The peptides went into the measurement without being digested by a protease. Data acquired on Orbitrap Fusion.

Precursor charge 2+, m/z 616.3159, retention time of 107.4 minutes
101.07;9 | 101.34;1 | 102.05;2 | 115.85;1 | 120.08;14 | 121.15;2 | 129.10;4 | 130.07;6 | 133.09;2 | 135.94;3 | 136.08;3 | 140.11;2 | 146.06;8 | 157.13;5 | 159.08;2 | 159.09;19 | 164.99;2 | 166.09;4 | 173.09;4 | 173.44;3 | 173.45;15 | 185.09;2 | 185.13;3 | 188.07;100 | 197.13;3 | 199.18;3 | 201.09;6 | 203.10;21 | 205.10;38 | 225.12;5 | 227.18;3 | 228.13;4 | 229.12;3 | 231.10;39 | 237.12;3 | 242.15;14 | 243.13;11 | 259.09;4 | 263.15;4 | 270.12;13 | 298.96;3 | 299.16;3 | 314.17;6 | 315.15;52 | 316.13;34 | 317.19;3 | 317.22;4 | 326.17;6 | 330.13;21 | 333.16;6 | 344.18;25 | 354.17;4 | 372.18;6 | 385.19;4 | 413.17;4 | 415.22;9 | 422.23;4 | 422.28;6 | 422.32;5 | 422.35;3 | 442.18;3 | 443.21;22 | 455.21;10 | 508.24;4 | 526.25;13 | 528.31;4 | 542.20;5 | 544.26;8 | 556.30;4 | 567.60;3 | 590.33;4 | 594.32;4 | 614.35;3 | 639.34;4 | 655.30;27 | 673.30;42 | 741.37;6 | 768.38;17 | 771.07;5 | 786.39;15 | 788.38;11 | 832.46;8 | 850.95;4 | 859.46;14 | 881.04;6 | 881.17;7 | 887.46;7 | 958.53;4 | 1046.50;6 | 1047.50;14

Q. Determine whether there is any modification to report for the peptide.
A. No, none to report.

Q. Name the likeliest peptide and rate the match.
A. TELAEELLQW - confident

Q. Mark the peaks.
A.
205.10,y1
333.16,y2
231.10,b2
344.18,b3
415.22,b4
544.26,b5
673.30,b6
786.39,b7
315.15,y2-H2O
316.13,y2-NH3
326.17,b3-H2O
526.25,b5-H2O
655.30,b6-H2O
768.38,b7-H2O
203.10,a2
314.17,internal ELA
330.13,internal AEE
354.17,internal EEL-H2O
372.18,internal EEL
443.21,internal ELAE
101.07,immonium Q
102.05,immonium E
159.09,immonium W

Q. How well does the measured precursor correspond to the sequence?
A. Calc. m/z 616.3139, error +3.3 ppm.

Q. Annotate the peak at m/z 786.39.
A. The peak at m/z 786.39 comes from b7, that is, the first 7 residues (TELAEEL), charge 1+.

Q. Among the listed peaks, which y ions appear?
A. y1 and y2.

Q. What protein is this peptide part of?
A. Clathrin heavy chain 1 (CLTC, Q00610), residues 1547 to 1556.